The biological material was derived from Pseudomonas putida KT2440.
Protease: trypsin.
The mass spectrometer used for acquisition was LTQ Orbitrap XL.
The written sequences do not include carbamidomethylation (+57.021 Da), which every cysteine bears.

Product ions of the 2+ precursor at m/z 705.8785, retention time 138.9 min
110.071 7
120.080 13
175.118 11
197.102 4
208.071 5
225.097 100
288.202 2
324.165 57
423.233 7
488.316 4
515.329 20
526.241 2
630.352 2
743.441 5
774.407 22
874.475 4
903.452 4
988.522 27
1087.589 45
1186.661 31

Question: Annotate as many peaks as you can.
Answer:
- y1, 175.12
- y2, 288.20
- y5, 515.33
- y6, 630.35
- y7, 743.44
- y8, 874.48
- y9, 988.52
- y10, 1087.59
- y11, 1186.66
- b2, 225.10
- b3, 324.17
- b4, 423.23
- a2, 197.10
- Imm-H, 110.07

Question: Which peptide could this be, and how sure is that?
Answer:
1) SHVVNMLDGVALR: 0.99

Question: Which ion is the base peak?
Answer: The peak at m/z 225.097 is b2: the first 2 residues (SH), charge 1+.

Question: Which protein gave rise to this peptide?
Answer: Formate-dependent phosphoribosylglycinamide formyltransferase (purT, Q88MW1), residues 56 to 68.

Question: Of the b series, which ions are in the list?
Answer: b2, b3 and b4.

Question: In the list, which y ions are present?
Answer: y1, y2, y5, y6, y7, y8, y9, y10 and y11.